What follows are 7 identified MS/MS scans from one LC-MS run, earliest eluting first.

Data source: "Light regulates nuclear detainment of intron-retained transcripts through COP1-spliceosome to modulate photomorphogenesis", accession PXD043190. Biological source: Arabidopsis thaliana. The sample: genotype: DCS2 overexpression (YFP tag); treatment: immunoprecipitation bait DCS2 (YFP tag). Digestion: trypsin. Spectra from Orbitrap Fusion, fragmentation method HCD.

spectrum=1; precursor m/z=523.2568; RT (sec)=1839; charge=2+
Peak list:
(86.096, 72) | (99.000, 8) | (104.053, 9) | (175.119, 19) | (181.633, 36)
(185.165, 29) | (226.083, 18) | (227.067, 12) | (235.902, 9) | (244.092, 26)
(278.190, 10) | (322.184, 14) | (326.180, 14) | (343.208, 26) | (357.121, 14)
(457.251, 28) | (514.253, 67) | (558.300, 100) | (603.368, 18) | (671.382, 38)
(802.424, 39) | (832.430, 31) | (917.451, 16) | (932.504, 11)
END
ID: QDMITNPAR
Assignment confidence: 0.99
Molecular formula: C42H72N14O15S | Explained intensity: 75% | Measured neutral mass: 1044.499 Da
Explained peaks: 175.119 -> y1, 343.208 -> y3, 457.251 -> y4, 558.300 -> y5, 671.382 -> y6, 802.424 -> y7, 917.451 -> y8, 244.092 -> b2, 326.180 -> y3-NH3, 226.083 -> b2-H2O, 227.067 -> b2-NH3, 357.121 -> b3-H2O, 514.253 -> precursor-H2O^2, 86.096 -> immonium L/I, 104.053 -> immonium M

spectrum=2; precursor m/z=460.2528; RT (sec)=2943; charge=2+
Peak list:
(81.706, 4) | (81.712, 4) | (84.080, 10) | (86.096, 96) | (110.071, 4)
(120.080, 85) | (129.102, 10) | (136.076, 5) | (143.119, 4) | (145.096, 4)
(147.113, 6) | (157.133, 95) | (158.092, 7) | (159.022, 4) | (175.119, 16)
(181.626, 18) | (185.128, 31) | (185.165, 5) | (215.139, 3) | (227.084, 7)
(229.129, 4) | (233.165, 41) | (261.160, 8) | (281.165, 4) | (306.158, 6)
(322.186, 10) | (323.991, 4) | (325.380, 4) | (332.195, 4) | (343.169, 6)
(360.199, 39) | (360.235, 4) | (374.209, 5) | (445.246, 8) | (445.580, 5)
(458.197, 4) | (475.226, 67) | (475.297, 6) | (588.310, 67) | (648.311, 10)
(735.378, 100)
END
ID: ALFIDNAR
Assignment confidence: 0.99
Molecular formula: C41H66N12O12 | Explained intensity: 81% | Measured neutral mass: 918.491 Da
Explained peaks: 175.119 -> y1, 360.199 -> y3, 475.226 -> y4, 588.310 -> y5, 735.378 -> y6, 185.128 -> b2, 332.195 -> b3, 158.092 -> y1-NH3, 229.129 -> y2-NH3, 343.169 -> y3-NH3, 458.197 -> y4-NH3, 157.133 -> a2, 233.165 -> int. LF-CO, 261.160 -> int. LF, 86.096 -> immonium L/I, 120.080 -> immonium F

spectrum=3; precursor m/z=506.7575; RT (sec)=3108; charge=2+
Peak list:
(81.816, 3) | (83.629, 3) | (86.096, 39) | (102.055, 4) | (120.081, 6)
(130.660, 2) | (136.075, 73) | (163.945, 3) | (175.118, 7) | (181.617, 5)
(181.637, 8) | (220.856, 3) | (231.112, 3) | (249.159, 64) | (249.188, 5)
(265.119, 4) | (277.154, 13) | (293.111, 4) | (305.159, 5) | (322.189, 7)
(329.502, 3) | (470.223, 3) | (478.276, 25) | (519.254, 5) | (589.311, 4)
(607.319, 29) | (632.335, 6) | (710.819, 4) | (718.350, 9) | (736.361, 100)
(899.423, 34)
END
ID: LYEEGVFR
Assignment confidence: 0.99
Molecular formula: C47H69N11O14 | Explained intensity: 89% | Measured neutral mass: 1011.500 Da
Explained peaks: 175.118 -> y1, 322.189 -> y2, 478.276 -> y4, 607.319 -> y5, 736.361 -> y6, 899.423 -> y7, 277.154 -> b2, 305.159 -> y2-NH3, 589.311 -> y5-H2O, 718.350 -> y6-H2O, 249.159 -> a2, 265.119 -> int. YE-CO, 293.111 -> int. YE, 86.096 -> immonium L/I, 102.055 -> immonium E, 120.081 -> immonium F, 136.075 -> immonium Y

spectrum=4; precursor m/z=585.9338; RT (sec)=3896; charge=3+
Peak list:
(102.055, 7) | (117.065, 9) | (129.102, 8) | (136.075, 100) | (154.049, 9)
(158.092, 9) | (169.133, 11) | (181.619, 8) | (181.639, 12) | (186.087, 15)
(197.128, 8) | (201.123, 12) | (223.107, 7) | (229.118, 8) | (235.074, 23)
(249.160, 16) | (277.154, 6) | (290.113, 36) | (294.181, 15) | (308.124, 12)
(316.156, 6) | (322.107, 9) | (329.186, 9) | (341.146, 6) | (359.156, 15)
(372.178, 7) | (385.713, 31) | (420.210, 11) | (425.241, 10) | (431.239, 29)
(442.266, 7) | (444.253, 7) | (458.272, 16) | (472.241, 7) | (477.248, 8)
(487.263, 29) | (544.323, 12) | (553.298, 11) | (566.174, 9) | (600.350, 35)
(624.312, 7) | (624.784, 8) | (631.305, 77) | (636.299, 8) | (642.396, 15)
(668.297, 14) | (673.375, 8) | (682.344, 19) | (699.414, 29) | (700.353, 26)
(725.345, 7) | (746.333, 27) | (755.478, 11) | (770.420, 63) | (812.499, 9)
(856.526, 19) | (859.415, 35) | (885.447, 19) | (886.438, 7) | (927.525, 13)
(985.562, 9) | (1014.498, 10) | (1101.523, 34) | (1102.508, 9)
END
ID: GSYLSM[Oxidation]SEDPEIHFK
Assignment confidence: 0.99
Molecular formula: C77H114N18O27S | Explained intensity: 42% | Measured neutral mass: 1754.780 Da
Explained peaks: 294.181 -> y2, 431.239 -> y3, 544.323 -> y4, 673.375 -> y5, 770.420 -> y6, 385.713 -> y6^2, 885.447 -> y7, 1014.498 -> y8, 1101.523 -> y9, 624.784 -> y10^2, 668.297 -> y11^2, 308.124 -> b3, 129.102 -> y1-H2O, 277.154 -> y2-NH3, 636.299 -> y11-CH4SO^2, 290.113 -> b3-H2O, 117.065 -> a2, 322.107 -> int. SM[Oxidation]S, 477.248 -> int. PEIH, 624.312 -> int. PEIHF, 102.055 -> immonium E, 136.075 -> immonium Y

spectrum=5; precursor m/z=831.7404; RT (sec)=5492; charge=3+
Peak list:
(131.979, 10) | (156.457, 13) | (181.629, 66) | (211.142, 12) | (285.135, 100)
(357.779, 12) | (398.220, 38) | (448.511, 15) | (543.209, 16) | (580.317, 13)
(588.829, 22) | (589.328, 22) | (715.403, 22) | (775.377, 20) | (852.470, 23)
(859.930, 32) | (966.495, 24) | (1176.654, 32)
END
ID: FHLFTEPNSEDPLNHDAAAVLR
Assignment confidence: 0.90
Molecular formula: C111H165N31O35 | Explained intensity: 69% | From protein: NEDD8-conjugating enzyme Ubc12 (RCE1, Q9SDY5) | Measured neutral mass: 2492.199 Da
Explained peaks: 715.403 -> y7, 852.470 -> y8, 1176.654 -> y11, 588.829 -> y11^2, 859.930 -> y16^2, 285.135 -> b2, 398.220 -> b3, 775.377 -> b6, 580.317 -> y11-NH3^2, 543.209 -> int. PNSED, 589.328 -> y11^2 M+1

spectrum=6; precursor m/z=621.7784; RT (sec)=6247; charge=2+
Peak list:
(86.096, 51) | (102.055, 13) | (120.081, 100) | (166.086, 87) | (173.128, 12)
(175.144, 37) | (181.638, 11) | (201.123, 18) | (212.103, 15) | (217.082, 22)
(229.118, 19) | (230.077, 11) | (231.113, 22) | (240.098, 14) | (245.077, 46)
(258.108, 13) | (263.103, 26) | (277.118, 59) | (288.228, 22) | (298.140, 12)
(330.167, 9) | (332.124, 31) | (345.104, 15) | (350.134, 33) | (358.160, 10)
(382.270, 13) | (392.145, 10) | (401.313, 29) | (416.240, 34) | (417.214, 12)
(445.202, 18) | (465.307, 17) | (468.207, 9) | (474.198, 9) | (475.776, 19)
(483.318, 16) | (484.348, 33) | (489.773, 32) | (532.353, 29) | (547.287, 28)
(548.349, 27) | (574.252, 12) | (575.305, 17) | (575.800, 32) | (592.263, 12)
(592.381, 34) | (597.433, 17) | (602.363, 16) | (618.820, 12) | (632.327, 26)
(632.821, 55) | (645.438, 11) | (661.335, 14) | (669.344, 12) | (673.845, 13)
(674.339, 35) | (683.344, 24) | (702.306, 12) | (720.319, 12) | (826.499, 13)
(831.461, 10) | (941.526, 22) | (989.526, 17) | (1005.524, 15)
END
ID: FDSLEQLDEF
Assignment confidence: 0.99
Molecular formula: C56H79N11O21 | Explained intensity: 32% | From protein: Cytochrome b559 subunit alpha (psbE, P56779) | Measured neutral mass: 1241.542 Da
Explained peaks: 166.086 -> y1, 263.103 -> b2, 350.134 -> b3, 592.263 -> b5, 720.319 -> b6, 277.118 -> y2-H2O, 392.145 -> y3-H2O, 332.124 -> b3-H2O, 574.252 -> b5-H2O, 702.306 -> b6-H2O, 330.167 -> int. SLE, 358.160 -> int. LDE, 86.096 -> immonium L/I, 102.055 -> immonium E, 120.081 -> immonium F

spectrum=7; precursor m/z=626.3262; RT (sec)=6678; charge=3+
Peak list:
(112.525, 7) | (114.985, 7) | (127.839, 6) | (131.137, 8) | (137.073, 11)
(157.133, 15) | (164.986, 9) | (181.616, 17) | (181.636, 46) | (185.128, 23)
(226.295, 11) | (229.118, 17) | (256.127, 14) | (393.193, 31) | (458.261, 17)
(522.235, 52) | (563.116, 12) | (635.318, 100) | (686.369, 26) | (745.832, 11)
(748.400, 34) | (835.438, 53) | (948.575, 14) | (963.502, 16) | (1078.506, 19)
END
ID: IASSVLDLDQSLLESMR
Assignment confidence: 0.99
Molecular formula: C79H137N21O29S | Explained intensity: 70% | From protein: 26S proteasome non-ATPase regulatory subunit 6 homolog (RPN7, Q93Y35) | Measured neutral mass: 1875.957 Da
Explained peaks: 393.193 -> y3, 522.235 -> y4, 635.318 -> y5, 748.400 -> y6, 835.438 -> y7, 963.502 -> y8, 1078.506 -> y9, 185.128 -> b2, 458.261 -> b5, 686.369 -> b7, 157.133 -> a2, 229.118 -> int. LD